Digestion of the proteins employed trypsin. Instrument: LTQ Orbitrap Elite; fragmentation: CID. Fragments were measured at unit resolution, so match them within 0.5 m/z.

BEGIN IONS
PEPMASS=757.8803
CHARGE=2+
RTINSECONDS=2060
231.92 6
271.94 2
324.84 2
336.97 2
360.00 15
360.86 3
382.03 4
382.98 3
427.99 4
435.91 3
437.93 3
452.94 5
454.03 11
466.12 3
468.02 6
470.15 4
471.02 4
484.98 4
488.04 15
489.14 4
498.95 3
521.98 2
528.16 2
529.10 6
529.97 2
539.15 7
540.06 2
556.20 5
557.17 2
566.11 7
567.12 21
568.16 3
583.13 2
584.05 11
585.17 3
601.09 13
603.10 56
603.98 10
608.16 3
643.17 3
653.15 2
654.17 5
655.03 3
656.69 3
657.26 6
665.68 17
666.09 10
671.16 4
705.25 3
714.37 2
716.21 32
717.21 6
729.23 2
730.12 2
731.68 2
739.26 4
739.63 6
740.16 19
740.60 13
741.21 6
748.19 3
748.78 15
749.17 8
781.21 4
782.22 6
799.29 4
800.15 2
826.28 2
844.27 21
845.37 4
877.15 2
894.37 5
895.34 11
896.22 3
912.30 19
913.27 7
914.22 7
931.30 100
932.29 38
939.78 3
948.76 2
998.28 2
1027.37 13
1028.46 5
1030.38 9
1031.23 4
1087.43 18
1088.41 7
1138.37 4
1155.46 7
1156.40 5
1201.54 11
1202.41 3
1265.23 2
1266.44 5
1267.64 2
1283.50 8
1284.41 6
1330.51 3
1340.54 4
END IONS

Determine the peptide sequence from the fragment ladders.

For the precursor at m/z 757.8803 in charge state 2+, the neutral mass is 1513.746 Da.

y ladder, read from the C-terminal end, beginning with water plus a proton (19.018):
y2 231.92: +212.90 = perhaps G + R, or N + V (order unknown)
y 360.00: +128.08 = perhaps K/Q, or A + G (order unknown)
y 488.04: +128.04 = K/Q
y 603.10: +115.06 = D
y 716.21: +113.11 = L/I
y 844.27: +128.06 = K/Q
y 931.30: +87.03 = S
y 1030.38: +99.08 = V
y 1087.43: +57.05 = G
y 1201.54: +114.11 = N
y 1330.51: +128.97 = E
From the final y ion to the full peptide (MH+): 184.24 = perhaps A + L/I, or P + S (order unknown)

From a start of one proton (1.007), the b ions read from the N-terminal end:
b 427.99: +426.98 = a stretch of undetermined residues
b 584.05: +156.06 = perhaps R, or G + V (order unknown)
b 671.16: +87.11 = S
b 799.29: +128.13 = K/Q
b 912.30: +113.01 = L/I
b 1027.37: +115.07 = D
b 1155.46: +128.09 = K/Q
b 1283.50: +128.04 = perhaps K/Q, or A + G (order unknown)
b 1340.54: +57.04 = G
Mass difference, last b ion to MH+ minus H2O: 156.20 = R

That gives [184.24]ENGVS(K/Q)LD(K/Q)[128.04]GR; these steps do not settle the rest. Any L could be I.

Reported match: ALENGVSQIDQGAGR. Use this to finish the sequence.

184.24 Da is AL, whose residues add up to 184.121.
128.04 Da is GA, whose residues add up to 128.059.
Peptide mass: 1513.748 Da (calculated).

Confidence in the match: very strong, 99%
Annotated peaks: y2 = 231.92, y4 = 360.00, y5 = 488.04, y6 = 603.10, y7 = 716.21, y8 = 844.27, y9 = 931.30, y9^2+ = 466.12, y10 = 1030.38, y11 = 1087.43, y12 = 1201.54, y12^2+ = 601.09, y13 = 1330.51, y13^2+ = 665.68, b4 = 427.99, b6 = 584.05, b7 = 671.16, b8 = 799.29, b9 = 912.30, b10 = 1027.37, b11 = 1155.46, b13 = 1283.50, b14 = 1340.54, y5-H2O = 470.15, y8-H2O = 826.28, b5-NH3 = 468.02, b6-H2O = 566.11, b6-NH3 = 567.12, b7-H2O = 653.15, b7-NH3 = 654.17, b8-H2O = 781.21, b8-NH3 = 782.22, b9-H2O = 894.37, b9-NH3 = 895.34, b11-NH3 = 1138.37, b13-NH3 = 1266.44, a6 = 556.20, a7 = 643.17, prec-H2O^2+ = 748.78, y4 13C = 360.86, y5 13C = 489.14, b6-NH3 13C = 568.16, y6 13C = 603.98, b7-NH3 13C = 655.03, y7 13C = 717.21, b8 13C = 800.15, y8 13C = 845.37, b9-NH3 13C = 896.22, y9 13C = 932.29, b10 13C = 1028.46, y10 13C = 1031.23, y11 13C = 1088.41, b11 13C = 1156.40, y12 13C = 1202.41, b13-NH3 13C = 1267.64, b13 13C = 1284.41